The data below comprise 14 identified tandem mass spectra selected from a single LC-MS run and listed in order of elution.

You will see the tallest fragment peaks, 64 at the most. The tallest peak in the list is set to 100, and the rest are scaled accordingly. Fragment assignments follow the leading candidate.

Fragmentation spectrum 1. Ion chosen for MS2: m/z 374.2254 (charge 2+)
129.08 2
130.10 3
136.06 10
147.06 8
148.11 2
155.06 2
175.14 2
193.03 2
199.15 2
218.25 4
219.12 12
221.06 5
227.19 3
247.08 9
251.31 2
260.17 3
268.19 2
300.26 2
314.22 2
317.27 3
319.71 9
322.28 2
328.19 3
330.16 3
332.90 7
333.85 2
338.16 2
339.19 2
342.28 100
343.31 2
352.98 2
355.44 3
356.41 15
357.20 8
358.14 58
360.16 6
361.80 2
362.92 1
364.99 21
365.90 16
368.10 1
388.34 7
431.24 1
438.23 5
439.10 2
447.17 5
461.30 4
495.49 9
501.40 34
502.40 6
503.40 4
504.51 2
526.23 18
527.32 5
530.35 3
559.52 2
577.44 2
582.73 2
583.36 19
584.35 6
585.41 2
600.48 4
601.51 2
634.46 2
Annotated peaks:
| m/z | ion |
|---|---|
| 147.06 | y1 |
| 218.25 | y2 |
| 317.27 | y3 |
| 388.34 | y4 |
| 501.40 | y5 |
| 600.48 | y6 |
| 247.08 | b2 |
| 360.16 | b3 |
| 530.35 | b5 |
| 129.08 | y1-H2O |
| 130.10 | y1-NH3 |
| 342.28 | b3-H2O |
| 219.12 | a2 |
| 583.36 | b6-H2O or y6-NH3 |
| 364.99 | precursor-H2O^2+ |
| 601.51 | y6 isotope |
Ranking: {"M[+15.9949]VLAVAK": "99%"}

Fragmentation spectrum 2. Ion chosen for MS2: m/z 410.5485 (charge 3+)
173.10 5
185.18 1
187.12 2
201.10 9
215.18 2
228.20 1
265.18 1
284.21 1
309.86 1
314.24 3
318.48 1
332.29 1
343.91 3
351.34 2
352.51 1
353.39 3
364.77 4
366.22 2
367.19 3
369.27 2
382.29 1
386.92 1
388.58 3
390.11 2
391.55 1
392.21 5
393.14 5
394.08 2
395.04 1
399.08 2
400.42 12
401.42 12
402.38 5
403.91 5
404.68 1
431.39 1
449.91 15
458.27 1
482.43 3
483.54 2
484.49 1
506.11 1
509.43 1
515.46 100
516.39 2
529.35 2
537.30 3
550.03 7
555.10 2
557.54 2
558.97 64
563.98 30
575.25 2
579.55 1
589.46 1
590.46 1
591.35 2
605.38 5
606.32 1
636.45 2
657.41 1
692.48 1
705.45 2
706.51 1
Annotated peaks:
| m/z | ion |
|---|---|
| 364.77 | y8^2+ |
| 400.42 | y9^2+ |
| 449.91 | y10^2+ |
| 515.46 | y11^2+ |
| 558.97 | y12^2+ |
| 201.10 | b2 |
| 314.24 | b3-H2O |
| 173.10 | a2 |
Ranking: {"LSMVAAGAASSHK": "99%"}

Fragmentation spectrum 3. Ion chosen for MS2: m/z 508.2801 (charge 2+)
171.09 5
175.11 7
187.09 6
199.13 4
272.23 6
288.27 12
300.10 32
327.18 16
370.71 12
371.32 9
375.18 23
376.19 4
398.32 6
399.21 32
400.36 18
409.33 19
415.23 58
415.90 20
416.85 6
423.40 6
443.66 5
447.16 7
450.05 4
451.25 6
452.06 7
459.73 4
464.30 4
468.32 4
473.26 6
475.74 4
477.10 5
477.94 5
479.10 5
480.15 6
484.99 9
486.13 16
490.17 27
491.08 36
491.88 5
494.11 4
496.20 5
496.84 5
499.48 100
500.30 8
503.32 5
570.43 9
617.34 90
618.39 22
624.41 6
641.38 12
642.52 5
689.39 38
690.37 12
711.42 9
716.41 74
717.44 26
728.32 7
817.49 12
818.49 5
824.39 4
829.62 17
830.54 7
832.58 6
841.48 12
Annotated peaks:
| m/z | ion |
|---|---|
| 175.11 | y1 |
| 288.27 | y2 |
| 375.18 | y3 |
| 503.32 | y4 |
| 617.34 | y5 |
| 716.41 | y6 |
| 829.62 | y7 |
| 415.23 | y7^2+ |
| 187.09 | b2 |
| 300.10 | b3 |
| 399.21 | b4 |
| 641.38 | b6 |
| 728.32 | b7 |
| 841.48 | b8 |
| 496.20 | b5-NH3 |
| 711.42 | b7-NH3 |
| 824.39 | b8-NH3 |
| 272.23 | a3 |
| 499.48 | precursor-H2O^2+ |
| 376.19 | y3 isotope |
| 618.39 | y5 isotope |
| 642.52 | b6 isotope |
| 717.44 | y6 isotope |
| 830.54 | y7 isotope |
Ranking: {"GEIVNQSLR": "99%"}

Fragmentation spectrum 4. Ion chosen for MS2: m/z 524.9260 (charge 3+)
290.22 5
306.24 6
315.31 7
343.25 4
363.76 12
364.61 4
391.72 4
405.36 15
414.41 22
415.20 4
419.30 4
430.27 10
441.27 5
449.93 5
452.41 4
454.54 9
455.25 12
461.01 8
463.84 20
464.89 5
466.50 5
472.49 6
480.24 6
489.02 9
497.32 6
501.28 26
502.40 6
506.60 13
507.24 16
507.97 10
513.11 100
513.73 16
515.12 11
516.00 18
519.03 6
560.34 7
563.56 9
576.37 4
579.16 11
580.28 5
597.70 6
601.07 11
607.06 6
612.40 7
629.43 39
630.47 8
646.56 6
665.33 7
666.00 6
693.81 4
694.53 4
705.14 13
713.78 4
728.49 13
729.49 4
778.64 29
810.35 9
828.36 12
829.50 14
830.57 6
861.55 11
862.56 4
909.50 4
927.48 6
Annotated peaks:
| m/z | ion |
|---|---|
| 343.25 | y3 |
| 430.27 | y4 |
| 501.28 | y5 |
| 629.43 | y6 |
| 728.49 | y7 |
| 829.50 | y8 |
| 489.02 | y9^2+ |
| 601.07 | y11^2+ |
| 665.33 | y12^2+ |
| 579.16 | b5-H2O |
| 828.36 | b7-NH3 |
| 414.41 | b7-H2O^2+ |
| 463.84 | b8-H2O^2+ |
| 502.40 | y5 isotope |
| 630.47 | y6 isotope |
| 729.49 | y7 isotope |
| 830.57 | y8 isotope |
Ranking: {"QDESHFTVQASPVK": "99%"}

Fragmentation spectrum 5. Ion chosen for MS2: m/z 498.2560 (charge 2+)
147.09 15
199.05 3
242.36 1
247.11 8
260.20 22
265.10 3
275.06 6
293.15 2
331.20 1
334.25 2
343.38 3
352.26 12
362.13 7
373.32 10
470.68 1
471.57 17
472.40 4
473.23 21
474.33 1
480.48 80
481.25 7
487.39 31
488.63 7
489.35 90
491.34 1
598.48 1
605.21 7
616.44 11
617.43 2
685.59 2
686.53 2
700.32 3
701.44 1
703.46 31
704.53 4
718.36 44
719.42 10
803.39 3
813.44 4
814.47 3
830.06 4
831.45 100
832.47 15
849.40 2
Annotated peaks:
| m/z | ion |
|---|---|
| 147.09 | y1 |
| 260.20 | y2 |
| 373.32 | y3 |
| 487.39 | y4 |
| 616.44 | y5 |
| 703.46 | y6 |
| 293.15 | b2 |
| 343.38 | y6-H2O^2+ |
| 275.06 | b2-H2O |
| 362.13 | b3-H2O |
| 605.21 | b5-H2O |
| 718.36 | b6-H2O |
| 831.45 | b7-H2O |
| 265.10 | a2 |
| 352.26 | a3 or y6^2+ |
| 489.35 | precursor-H2O^2+ |
| 617.43 | y5 isotope |
| 704.53 | y6 isotope |
| 719.42 | b6-H2O isotope |
| 832.47 | b7-H2O isotope |
Ranking: {"EYSENLIK": "99%"}

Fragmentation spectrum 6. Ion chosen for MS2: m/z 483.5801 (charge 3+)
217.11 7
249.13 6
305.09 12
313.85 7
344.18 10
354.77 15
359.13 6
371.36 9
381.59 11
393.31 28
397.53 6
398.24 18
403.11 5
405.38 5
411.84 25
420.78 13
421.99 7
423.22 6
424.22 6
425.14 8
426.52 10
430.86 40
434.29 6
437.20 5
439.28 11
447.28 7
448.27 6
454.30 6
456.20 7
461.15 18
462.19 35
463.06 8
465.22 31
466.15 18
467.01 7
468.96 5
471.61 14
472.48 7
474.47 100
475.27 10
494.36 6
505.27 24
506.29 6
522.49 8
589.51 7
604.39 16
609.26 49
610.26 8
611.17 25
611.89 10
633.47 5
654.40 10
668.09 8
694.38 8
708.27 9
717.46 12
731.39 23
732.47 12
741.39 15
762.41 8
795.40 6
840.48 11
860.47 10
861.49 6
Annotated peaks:
| m/z | ion |
|---|---|
| 405.38 | y3 |
| 462.19 | y4 |
| 609.26 | y5 |
| 708.27 | y6 |
| 354.77 | y6^2+ |
| 795.40 | y7 |
| 654.40 | b6 |
| 741.39 | b7 |
| 371.36 | b7^2+ |
| 840.48 | b8 |
| 420.78 | b8^2+ |
| 494.36 | b9^2+ |
| 411.84 | b8-H2O^2+ |
| 398.24 | y7^2+ or a4 |
| 463.06 | y4 isotope |
| 610.26 | y5 isotope |
Ranking: {"KPAEDISVFGEEK": "99%"}

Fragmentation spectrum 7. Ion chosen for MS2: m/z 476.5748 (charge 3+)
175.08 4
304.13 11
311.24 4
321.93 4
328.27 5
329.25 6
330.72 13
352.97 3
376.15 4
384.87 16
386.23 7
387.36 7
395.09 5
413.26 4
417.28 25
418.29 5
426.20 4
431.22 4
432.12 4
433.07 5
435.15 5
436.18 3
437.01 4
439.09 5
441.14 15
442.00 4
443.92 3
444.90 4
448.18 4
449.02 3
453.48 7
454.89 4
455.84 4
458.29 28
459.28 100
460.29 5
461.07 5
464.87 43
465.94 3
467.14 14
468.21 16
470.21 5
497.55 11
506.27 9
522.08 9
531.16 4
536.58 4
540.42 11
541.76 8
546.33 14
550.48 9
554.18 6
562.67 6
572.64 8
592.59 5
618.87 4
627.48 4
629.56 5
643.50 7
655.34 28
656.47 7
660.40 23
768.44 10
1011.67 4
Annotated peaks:
| m/z | ion |
|---|---|
| 175.08 | y1 |
| 304.13 | y2 |
| 417.28 | y3 |
| 546.33 | y4 |
| 660.40 | y5 |
| 330.72 | y5^2+ |
| 444.90 | y7^2+ |
| 522.08 | y9^2+ |
| 550.48 | y10^2+ |
| 329.25 | b4 |
| 386.23 | b5 |
| 540.42 | b7 |
| 655.34 | b8 |
| 328.27 | b8^2+ |
| 768.44 | b9 |
| 384.87 | b9^2+ |
| 506.27 | b11^2+ |
| 311.24 | b4-H2O |
| 497.55 | b11-H2O^2+ |
| 418.29 | y3 isotope |
| 656.47 | b8 isotope |
Ranking: {"IGSAGPGDLNELER": "99%"}

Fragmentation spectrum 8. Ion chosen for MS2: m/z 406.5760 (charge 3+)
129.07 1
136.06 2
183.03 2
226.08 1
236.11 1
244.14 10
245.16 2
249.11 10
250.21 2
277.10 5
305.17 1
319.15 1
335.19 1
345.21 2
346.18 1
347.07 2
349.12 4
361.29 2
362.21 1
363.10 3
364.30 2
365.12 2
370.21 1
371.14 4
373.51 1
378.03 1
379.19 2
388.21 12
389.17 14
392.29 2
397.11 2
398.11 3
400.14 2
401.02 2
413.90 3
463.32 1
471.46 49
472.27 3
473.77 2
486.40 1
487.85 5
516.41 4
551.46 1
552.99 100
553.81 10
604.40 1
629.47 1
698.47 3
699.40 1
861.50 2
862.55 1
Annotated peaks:
| m/z | ion |
|---|---|
| 244.14 | y2 |
| 413.90 | y7^2+ |
| 471.46 | y8^2+ |
| 552.99 | y9^2+ |
| 277.10 | b2 |
| 487.85 | b8^2+ |
| 249.11 | a2 |
Ranking: {"IYDVLKIEPK": "99%"}

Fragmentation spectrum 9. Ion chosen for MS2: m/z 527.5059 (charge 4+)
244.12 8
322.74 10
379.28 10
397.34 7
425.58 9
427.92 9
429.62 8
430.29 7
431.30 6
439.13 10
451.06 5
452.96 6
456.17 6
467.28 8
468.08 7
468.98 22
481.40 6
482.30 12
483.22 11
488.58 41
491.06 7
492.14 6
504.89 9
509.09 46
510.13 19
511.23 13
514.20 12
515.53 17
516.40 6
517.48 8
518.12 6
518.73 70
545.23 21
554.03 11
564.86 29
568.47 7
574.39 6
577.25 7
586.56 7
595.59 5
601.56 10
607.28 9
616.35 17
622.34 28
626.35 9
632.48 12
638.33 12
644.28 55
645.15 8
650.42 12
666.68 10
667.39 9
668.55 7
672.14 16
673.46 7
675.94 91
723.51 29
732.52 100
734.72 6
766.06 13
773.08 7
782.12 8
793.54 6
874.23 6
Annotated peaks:
| m/z | ion |
|---|---|
| 244.12 | y2 |
| 430.29 | y4 |
| 577.25 | y5 |
| 793.54 | y7 |
| 397.34 | y7^2+ |
| 632.48 | y11^2+ |
| 675.94 | y12^2+ |
| 732.52 | y13^2+ |
| 488.58 | y13^3+ |
| 782.12 | y14^2+ |
| 545.23 | b6 |
| 644.28 | b7 |
| 766.06 | b15^2+ |
| 456.17 | b5-H2O |
| 626.35 | b7-H2O |
| 645.15 | b7 isotope |
Ranking: {"ASEVSAVLSEHGFSEM[+15.9949]SVPK": "99%"}

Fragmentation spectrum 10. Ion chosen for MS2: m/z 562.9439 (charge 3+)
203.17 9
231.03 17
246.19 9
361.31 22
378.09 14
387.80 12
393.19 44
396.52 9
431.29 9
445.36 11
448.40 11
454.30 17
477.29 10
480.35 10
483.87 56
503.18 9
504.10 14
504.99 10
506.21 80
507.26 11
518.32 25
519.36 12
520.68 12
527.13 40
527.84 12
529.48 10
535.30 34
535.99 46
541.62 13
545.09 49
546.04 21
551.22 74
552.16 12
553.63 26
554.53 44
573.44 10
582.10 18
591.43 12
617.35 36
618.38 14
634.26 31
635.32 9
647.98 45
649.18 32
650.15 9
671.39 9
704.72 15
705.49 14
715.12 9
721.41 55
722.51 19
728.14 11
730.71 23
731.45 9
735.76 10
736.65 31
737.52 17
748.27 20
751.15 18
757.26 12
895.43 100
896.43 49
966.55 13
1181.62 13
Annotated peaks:
| m/z | ion |
|---|---|
| 246.19 | y2 |
| 393.19 | y3 |
| 506.21 | y4 |
| 634.26 | y5 |
| 721.41 | y6 |
| 361.31 | y6^2+ |
| 454.30 | y8^2+ |
| 535.99 | y9^2+ |
| 431.29 | b4 |
| 617.35 | b6 |
| 895.43 | b8 |
| 448.40 | b8^2+ |
| 966.55 | b9 |
| 483.87 | b9^2+ |
| 527.13 | b10^2+ |
| 1181.62 | b11 |
| 591.43 | b11^2+ |
| 647.98 | b12^2+ |
| 445.36 | y8-H2O^2+ |
| 518.32 | b5 or b10-H2O^2+ |
| 507.26 | y4 isotope |
| 618.38 | b6 isotope |
| 635.32 | y5 isotope |
| 722.51 | y6 isotope |
| 896.43 | b8 isotope |
Ranking: {"IM[+15.9949]GLSVYDASQLM[+15.9949]AR": "99%"}

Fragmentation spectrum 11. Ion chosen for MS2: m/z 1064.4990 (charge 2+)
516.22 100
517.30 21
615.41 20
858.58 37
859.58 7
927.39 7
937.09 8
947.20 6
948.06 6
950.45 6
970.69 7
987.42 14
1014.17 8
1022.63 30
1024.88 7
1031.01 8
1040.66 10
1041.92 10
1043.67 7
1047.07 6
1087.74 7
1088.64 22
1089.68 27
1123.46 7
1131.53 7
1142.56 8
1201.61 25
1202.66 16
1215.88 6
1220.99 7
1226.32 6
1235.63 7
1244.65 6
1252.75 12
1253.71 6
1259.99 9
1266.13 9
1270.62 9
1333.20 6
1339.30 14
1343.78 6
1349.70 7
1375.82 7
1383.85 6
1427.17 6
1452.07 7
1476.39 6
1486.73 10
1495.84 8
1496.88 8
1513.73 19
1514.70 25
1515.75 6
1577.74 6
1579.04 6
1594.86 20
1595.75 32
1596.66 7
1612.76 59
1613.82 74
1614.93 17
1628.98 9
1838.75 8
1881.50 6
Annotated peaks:
| m/z | ion |
|---|---|
| 516.22 | y4 |
| 615.41 | y5 |
| 858.58 | y7 |
| 987.42 | y8 |
| 1088.64 | y9 |
| 1201.61 | y10 |
| 927.39 | b8 |
| 1040.66 | b9 |
| 1270.62 | b11 |
| 1513.73 | b13 |
| 1612.76 | b14 |
| 1838.75 | b16 |
| 1022.63 | b9-H2O |
| 1123.46 | b10-H2O |
| 1252.75 | b11-H2O |
| 1495.84 | b13-H2O |
| 1594.86 | b14-H2O |
| 517.30 | y4 isotope |
| 859.58 | y7 isotope |
| 1202.66 | y10 isotope |
| 1253.71 | b11-H2O isotope |
| 1613.82 | b14 isotope |
Ranking: {"FATTEETFITEGWVPEDR": "90%"}

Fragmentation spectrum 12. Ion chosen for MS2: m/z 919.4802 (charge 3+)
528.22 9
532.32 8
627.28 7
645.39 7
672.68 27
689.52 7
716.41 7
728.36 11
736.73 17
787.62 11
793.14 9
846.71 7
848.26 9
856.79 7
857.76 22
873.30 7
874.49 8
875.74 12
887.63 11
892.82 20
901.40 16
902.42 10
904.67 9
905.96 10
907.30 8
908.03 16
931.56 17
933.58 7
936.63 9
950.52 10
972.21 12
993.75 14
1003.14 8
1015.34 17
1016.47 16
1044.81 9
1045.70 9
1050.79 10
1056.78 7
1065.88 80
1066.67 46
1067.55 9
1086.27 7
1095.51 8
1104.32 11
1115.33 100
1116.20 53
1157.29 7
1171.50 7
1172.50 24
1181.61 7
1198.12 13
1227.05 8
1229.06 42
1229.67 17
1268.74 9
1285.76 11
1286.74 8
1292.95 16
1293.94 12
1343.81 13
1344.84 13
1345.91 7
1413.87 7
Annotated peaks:
| m/z | ion |
|---|---|
| 532.32 | y4 |
| 645.39 | y5 |
| 716.41 | y6 |
| 787.62 | y7 |
| 874.49 | y8 |
| 931.56 | y9 |
| 1044.81 | y10 |
| 1343.81 | y13 |
| 672.68 | y13^2+ |
| 736.73 | y14^2+ |
| 793.14 | y15^2+ |
| 857.76 | y16^2+ |
| 1015.34 | y19^2+ |
| 1065.88 | y20^2+ |
| 1115.33 | y21^2+ |
| 1229.06 | y23^2+ |
| 1292.95 | y25^2+ |
| 528.22 | b6 |
| 728.36 | b8 |
| 1172.50 | b12 |
| 1285.76 | b13 |
| 1413.87 | b14 |
| 1229.67 | y12-NH3 |
| 904.67 | b18-H2O^2+ |
| 1104.32 | b23-H2O^2+ |
| 1286.74 | b13 isotope |
| 1344.84 | y13 isotope |
Ranking: {"ATGANIVTSLDELKPSDLGSAALVEER": "99%"}

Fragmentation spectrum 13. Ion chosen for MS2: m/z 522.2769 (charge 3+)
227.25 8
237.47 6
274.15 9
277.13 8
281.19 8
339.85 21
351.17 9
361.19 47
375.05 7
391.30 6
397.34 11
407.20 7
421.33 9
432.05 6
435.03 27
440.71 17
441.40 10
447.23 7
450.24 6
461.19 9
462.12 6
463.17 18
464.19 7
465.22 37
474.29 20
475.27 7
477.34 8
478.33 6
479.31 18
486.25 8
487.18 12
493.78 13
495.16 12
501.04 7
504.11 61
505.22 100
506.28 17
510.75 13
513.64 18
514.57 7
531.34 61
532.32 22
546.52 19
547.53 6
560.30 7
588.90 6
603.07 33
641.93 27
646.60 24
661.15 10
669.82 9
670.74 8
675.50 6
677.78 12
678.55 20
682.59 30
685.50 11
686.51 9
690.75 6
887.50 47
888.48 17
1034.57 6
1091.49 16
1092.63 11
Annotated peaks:
| m/z | ion |
|---|---|
| 274.15 | y2 |
| 361.19 | y3 |
| 474.29 | y4 |
| 531.34 | y5 |
| 339.85 | y6^2+ |
| 397.34 | y7^2+ |
| 440.71 | y8^2+ |
| 669.82 | y12^2+ |
| 227.25 | b2 |
| 685.50 | b6 |
| 887.50 | b8 |
| 1034.57 | b9 |
| 1091.49 | b10 |
| 546.52 | b10^2+ |
| 603.07 | b11^2+ |
| 646.60 | b12^2+ |
| 475.27 | y4 isotope |
| 532.32 | y5 isotope |
| 888.48 | b8 isotope |
| 1092.63 | b10 isotope |
Ranking: {"ILEDTLSDFGLSVR": "99%"}

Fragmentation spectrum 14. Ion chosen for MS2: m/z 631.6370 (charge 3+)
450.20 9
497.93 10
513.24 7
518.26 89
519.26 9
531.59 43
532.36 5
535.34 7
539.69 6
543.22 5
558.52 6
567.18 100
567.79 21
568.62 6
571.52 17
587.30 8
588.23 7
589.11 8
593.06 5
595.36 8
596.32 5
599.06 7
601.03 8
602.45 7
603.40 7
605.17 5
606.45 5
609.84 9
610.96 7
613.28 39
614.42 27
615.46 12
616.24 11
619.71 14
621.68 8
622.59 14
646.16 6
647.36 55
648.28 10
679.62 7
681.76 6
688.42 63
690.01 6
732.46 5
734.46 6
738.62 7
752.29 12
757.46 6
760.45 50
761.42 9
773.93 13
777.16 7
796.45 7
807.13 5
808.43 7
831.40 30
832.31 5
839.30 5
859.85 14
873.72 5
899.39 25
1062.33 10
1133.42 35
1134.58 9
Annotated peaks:
| m/z | ion |
|---|---|
| 518.26 | y4 |
| 647.36 | y5 |
| 760.45 | y6 |
| 831.40 | y7 |
| 497.93 | y8^2+ |
| 571.52 | y9^2+ |
| 605.17 | b5 |
| 752.29 | b6 |
| 899.39 | b7 |
| 450.20 | b7^2+ |
| 1062.33 | b8 |
| 531.59 | b8^2+ |
| 1133.42 | b9 |
| 567.18 | b9^2+ |
| 859.85 | b14^2+ |
| 587.30 | b5-H2O |
| 688.42 | b11^2+ or y11^2+ |
| 519.26 | y4 isotope |
| 648.28 | y5 isotope |
| 761.42 | y6 isotope |
| 832.31 | y7 isotope |
| 1134.58 | b9 isotope |
Ranking: {"M[+15.9949]NQQSFFYAIEPFVR": "99%"}

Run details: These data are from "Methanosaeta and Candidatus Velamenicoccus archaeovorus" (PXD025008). Sample conditions: run type: fraction series; organism: Methanosaeta and Candidatus Velamenicoccus archaeovorus (enrichment culture); material: cells; medium: methanogenic medium with limonene as carbon source; fraction: gel slice 01. Digestion was done with trypsin. Data were collected with CID fragmentation on LTQ Orbitrap Velos. Expect fragment mass errors of up to 0.5 m/z.